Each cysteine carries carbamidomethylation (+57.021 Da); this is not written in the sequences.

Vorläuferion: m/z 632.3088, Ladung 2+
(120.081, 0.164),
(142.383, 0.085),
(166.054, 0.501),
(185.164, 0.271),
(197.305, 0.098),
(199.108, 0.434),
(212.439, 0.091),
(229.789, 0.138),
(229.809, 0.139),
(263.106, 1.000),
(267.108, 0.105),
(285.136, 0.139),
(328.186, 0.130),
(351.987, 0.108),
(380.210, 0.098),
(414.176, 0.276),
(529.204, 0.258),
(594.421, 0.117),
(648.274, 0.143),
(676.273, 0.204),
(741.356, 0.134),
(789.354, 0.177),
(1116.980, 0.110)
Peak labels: 166.054 = y1 +M(ox); 263.106 = y2 +P; 789.354 = y6; 328.186 = b3 +VLD; 741.356 = b6 +FEH; 199.108 = y2-CH4SO; 185.164 = a2; 267.108 = internal EH; 285.136 = internal HF; 414.176 = internal FEH; 529.204 = internal DFEH; 120.081 = imm. F
Proposed sequence: VLDFEHFLPM(ox)
Conf.: near certain
Competing matches: none in contention
Modifications: oxidation on M10; Formula: C60H86N12O16S; Theoretical neutral mass: 1262.6005 Da; Error: +2.0 ppm; Precursor neutral mass: 1262.603 Da; Cleavage: one end was not made by the enzyme

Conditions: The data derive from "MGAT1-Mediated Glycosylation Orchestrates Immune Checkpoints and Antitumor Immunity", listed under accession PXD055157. The sample was taken from Homo sapiens. Protease for the digest: trypsin. Instrument: Q Exactive Plus (fragmentation by HCD).